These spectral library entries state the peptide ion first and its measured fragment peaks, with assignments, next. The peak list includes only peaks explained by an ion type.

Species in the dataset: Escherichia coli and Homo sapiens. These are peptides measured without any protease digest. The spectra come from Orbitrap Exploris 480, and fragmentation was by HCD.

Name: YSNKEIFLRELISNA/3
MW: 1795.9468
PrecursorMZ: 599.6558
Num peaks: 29
120.081 78 immonium F
136.076 84 immonium Y
173.129 10 int IS-CO
187.071 27 y2-NH3
201.123 9 int IS
202.082 28 int SN
204.098 24 y2
223.108 17 a2
251.102 15 b2
274.103 34 y3-NH3
291.131 10 y3
493.236 10 b4
576.318 11 b9^2
604.272 10 b5-H2O
622.284 25 b5
632.320 10 b10-NH3^2
640.835 68 b10^2
688.372 10 b11-H2O^2
688.877 13 b11-H2O^2 isotope
697.378 100 b11^2
735.371 21 b6
753.917 26 b12^2
788.431 32 b13-H2O^2
797.438 14 b13^2
845.952 8 b14-NH3^2
854.450 10 b14^2
854.954 20 b14^2 isotope
1045.568 8 y9-NH3
1393.743 14 b11
Estimated confidence: high, 99%

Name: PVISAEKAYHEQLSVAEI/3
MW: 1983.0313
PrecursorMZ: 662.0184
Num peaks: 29
110.071 19 immonium H
132.102 52 y1
136.076 18 immonium Y
169.134 60 a2
171.113 5 int VA
173.092 16 int AE-CO
187.108 6 int SV
197.129 100 b2
201.087 25 int AE
201.123 7 int IS
243.134 56 y2-H2O
261.145 6 y2
310.213 19 b3
397.247 7 b4
468.282 5 b5
597.326 8 b6
613.319 12 b11^2
677.344 38 b12^2
733.886 28 b13^2
768.397 59 b14-H2O^2
777.402 38 b14^2
796.457 6 b8
817.930 27 b15-H2O^2
826.937 12 b15^2
862.454 18 b16^2
926.969 7 b17^2
959.520 7 b9
1096.573 7 b10
1225.621 8 b11
Estimated confidence: high, 99%